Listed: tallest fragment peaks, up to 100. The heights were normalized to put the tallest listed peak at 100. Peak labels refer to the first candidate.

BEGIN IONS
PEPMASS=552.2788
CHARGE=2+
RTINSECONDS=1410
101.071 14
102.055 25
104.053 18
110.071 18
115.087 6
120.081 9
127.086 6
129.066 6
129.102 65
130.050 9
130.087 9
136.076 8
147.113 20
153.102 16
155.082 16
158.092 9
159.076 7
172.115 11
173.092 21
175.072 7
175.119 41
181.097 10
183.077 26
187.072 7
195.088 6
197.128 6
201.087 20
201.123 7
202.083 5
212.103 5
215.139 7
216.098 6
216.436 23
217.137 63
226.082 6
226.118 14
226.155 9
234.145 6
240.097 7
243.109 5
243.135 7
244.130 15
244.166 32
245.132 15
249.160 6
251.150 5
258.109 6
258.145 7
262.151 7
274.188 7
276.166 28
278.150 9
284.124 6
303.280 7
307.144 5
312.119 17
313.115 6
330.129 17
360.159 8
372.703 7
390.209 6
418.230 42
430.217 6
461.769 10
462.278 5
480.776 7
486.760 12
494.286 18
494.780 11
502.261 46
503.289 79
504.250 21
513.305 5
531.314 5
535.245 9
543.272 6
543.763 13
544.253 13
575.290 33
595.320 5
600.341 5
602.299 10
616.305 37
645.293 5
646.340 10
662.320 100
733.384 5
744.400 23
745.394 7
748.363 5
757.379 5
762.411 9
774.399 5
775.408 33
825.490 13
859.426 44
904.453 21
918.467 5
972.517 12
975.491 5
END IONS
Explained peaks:
ion	m/z
y1 +R	175.119
y2 +T	276.166
y4 +PE	502.261
y5 +N	616.305
y6 +K	744.400
y6^2	372.703
y7 +D	859.426
y7^2	430.217
y8 +L	972.517
y8^2	486.760
b2 +ML	245.132
b3 +D	360.159
b5 +KN	602.299
y1-NH3	158.092
a2	217.137
precursor-H2O^2	543.272
precursor-NH3^2	543.763
imm. E	102.055
imm. M	104.053
Ranked matches: {"MLDKNPETR": "firm, 99%"}
Chemical formula: C45H78N14O16S
Theoretical neutral mass: 1102.5441 Da
Precursor mass error: -0.9 ppm
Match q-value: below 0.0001
Neutral mass: 1102.543 Da
Order taken from the database: P6-E7
Another precursor seems to contribute: DSQQDIPSSK/2 at m/z 552.76, with y1 147.113, y2 234.145, y4 418.230, y5 531.314, y6 646.340, y7 774.399

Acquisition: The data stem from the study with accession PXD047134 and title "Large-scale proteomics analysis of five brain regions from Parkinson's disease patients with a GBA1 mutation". Sample species: Homo sapiens. Sample conditions: material: brain tissue; clinical group: idiopathic Parkinson's disease. Protein digestion was performed with trypsin. Measured on Q Exactive HF (HCD).